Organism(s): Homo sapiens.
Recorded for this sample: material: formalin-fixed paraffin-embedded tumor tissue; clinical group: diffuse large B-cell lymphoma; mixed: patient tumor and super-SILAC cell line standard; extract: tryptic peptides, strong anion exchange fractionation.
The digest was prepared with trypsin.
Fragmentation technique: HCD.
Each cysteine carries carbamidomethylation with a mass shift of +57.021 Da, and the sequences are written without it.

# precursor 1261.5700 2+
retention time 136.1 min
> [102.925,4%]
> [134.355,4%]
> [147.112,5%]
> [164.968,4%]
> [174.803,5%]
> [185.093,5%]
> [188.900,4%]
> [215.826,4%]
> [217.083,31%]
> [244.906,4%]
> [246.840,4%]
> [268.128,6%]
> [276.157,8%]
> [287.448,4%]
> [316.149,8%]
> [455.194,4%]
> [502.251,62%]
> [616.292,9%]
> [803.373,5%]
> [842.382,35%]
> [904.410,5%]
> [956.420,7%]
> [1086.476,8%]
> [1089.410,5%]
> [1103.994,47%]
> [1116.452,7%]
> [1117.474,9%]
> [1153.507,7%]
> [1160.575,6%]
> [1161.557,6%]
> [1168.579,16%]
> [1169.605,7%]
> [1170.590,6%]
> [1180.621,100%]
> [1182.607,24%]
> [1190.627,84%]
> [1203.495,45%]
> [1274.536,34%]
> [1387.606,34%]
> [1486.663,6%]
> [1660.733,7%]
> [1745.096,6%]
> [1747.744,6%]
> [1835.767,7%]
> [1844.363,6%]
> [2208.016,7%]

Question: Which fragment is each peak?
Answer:
y1 +K: 147.112
y2 +E: 276.157
y4 +PE: 502.251
y5 +N: 616.292
y7 +PE: 842.382
y8 +N: 956.420
y9 +C: 1116.452
y10 +S: 1203.495
y11 +A: 1274.536
y12 +L: 1387.606
y13 +V: 1486.663
y15 +SS: 1660.733
y21^2: 1103.994
y22^2 +V: 1153.507
b2 +SE: 217.083
b3 +V: 316.149
int PS: 185.093

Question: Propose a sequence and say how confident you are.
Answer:
#1 SEVPSTSSSSSVLASCNPENPEEK (confidence 99%)

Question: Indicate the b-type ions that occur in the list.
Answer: b2 and b3.